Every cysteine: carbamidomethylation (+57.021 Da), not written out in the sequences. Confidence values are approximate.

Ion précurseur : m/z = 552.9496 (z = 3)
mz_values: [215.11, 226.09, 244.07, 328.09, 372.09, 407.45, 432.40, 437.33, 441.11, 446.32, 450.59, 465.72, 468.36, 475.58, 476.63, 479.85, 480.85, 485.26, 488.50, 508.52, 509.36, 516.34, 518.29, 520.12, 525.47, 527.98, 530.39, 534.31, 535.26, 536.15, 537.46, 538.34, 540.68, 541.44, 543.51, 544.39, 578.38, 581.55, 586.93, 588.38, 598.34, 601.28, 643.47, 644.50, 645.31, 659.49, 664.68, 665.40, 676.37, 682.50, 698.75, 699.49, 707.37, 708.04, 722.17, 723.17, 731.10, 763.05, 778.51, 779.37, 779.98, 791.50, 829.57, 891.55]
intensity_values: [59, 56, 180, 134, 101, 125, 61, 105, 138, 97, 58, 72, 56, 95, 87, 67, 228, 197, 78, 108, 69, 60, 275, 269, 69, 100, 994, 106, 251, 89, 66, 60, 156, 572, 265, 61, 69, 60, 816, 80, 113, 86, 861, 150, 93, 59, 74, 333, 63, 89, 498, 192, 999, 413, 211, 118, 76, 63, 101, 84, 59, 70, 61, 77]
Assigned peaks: 226.09 is b2-H2O; 244.07 is b2; 372.09 is b3; 407.45 is y7²⁺; 480.85 is y8²⁺; 485.26 is b4; 530.39 is y9²⁺; 586.93 is y10²⁺; 598.34 is b5; 643.47 is y11²⁺; 676.37 is y6; 707.37 is y12²⁺
Best hit: DQQLIVFHDATVDR
P(correct): 99%
Monoisotopic mass: 1655.8267 Da
Precursor mass error: +0.1 ppm
Explained intensity: 41%
Bond coverage: 7 of 13
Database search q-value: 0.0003
Taxon: Staphylococcus aureus
Precursor neutral mass: 1655.827 Da
Order not shown by the fragments: D1-Q2, D9-R14

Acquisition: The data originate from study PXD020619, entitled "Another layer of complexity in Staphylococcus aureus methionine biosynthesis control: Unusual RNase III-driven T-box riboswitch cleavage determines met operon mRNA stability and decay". Source species: Staphylococcus aureus subsp. aureus str. Newman. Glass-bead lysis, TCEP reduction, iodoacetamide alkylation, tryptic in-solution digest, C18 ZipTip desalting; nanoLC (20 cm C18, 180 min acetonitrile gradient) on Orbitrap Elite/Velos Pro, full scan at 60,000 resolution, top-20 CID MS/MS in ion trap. The sample: strain: Newman; material: cells; medium: chemically defined medium without methionine; treatment: methionine addition after methionine deprivation; dose: 10 mM methionine; time: 240 min after methionine addition; method: Orbitrap Elite, label-free. The protein sample was treated with trypsin for digestion. Method used for fragmentation: CID. Low-resolution MS/MS; allow 0.5 m/z on fragment masses.